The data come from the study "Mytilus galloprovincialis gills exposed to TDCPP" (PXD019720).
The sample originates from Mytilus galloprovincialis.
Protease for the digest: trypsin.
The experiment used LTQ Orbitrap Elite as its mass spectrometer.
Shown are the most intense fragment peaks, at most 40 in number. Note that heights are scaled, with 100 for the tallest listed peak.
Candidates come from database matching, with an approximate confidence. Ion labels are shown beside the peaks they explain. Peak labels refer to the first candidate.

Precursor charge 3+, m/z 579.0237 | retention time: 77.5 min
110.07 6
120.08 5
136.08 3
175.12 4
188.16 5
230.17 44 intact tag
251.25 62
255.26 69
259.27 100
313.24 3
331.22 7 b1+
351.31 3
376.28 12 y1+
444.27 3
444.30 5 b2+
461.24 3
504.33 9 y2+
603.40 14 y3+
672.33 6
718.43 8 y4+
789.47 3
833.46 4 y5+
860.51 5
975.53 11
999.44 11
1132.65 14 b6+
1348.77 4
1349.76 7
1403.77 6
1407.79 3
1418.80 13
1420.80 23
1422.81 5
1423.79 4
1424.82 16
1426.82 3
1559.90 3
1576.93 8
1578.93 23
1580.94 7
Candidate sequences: {"(+229.16)-TLTK(+229.16)DDVQK(+229.16)": "good"}
Modified residues: a TMT 6/10/11-plex tag on the N-terminus, a TMT 6/10/11-plex tag on K4 and a TMT 6/10/11-plex tag on K9 | Monoisotopic mass: 1734.0496 Da | Mass error: -0.2 ppm | Share of listed intensity explained: 22% | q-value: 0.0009 | Protein's organism: Mytilus galloprovincialis | Neutral mass: 1734.049 Da